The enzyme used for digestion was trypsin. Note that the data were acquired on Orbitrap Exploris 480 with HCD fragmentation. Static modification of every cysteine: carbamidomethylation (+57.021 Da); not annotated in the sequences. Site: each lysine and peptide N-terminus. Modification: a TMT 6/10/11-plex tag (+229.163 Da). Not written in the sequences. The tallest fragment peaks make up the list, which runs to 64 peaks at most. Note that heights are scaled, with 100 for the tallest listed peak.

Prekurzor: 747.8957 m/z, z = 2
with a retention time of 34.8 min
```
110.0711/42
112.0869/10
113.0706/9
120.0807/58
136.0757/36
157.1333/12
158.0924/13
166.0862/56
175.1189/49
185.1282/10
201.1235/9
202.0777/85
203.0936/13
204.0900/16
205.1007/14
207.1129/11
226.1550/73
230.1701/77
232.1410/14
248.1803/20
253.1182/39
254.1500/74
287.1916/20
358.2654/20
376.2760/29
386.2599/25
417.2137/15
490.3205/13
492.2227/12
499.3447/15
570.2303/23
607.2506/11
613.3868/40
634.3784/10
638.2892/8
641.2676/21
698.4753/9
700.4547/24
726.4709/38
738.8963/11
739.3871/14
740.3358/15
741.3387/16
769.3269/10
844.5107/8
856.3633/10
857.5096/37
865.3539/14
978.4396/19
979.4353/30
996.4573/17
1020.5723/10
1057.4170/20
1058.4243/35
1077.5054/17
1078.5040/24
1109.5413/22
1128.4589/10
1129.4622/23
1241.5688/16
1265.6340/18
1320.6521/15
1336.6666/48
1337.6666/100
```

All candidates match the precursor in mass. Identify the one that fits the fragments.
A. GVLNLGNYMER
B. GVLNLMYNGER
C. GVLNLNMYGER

Pick B, GVLNLMYNGER. Match counts for b and y ions: 9 for A, 12 for B and 9 for C.

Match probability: 90%
Peaks accounted for:
175.1189  y1+ +R
638.2892  y5+
769.3269  y6+ +M
996.4573  y8+ +NL
1109.5413  y9+ +L
287.1916  b1+ +G
386.2599  b2+ +V
499.3447  b3+ +L
613.3868  b4+ +N
726.4709  b5+ +L
857.5096  b6+ +M
1020.5723  b7+ +Y
158.0924  y1-NH3+
978.4396  y8-H2O+
979.4353  y8-NH3+
358.2654  a2+
698.4753  a5+
738.8963  prec-H2O++
739.3871  prec-NH3++
112.0869  imm R-NH3
136.0757  imm Y
230.1701  intact tag